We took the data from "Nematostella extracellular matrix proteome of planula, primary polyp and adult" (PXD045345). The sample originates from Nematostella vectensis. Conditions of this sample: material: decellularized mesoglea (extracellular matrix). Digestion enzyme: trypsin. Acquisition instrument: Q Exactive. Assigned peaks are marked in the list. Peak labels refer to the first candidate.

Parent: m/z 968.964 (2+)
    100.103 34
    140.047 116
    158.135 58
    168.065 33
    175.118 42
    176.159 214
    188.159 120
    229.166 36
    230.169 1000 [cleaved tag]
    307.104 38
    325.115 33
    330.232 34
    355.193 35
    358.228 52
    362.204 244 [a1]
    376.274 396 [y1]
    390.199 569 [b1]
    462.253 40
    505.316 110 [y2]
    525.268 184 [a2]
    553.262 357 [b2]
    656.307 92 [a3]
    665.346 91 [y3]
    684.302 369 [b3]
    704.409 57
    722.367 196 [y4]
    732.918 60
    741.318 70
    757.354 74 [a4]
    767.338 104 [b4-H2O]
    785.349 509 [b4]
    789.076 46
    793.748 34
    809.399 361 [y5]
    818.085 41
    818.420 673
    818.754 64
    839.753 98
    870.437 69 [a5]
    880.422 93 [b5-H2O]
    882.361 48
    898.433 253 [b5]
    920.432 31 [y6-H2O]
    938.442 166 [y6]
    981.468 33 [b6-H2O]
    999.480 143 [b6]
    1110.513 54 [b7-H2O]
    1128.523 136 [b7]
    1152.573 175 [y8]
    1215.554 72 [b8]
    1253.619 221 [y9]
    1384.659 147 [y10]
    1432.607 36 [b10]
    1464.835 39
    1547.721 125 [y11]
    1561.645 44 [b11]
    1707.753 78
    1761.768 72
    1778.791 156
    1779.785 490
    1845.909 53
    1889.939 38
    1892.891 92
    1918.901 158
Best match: (tmt)-C(cam)YMTITESGC(cam)EK(tmt)
Conf.: 99%
Other possibilities: none in contention
Mods: a TMT 6/10/11-plex tag on the N-terminus, carbamidomethylation on C1, carbamidomethylation on C10 and a TMT 6/10/11-plex tag on K12 | Theoretical neutral mass: 1935.9146 Da | Intensity explained: 66% | Bond coverage: 11 of 11 | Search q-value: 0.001 | Taxon: Nematostella vectensis | Precursor neutral mass: 1935.913 Da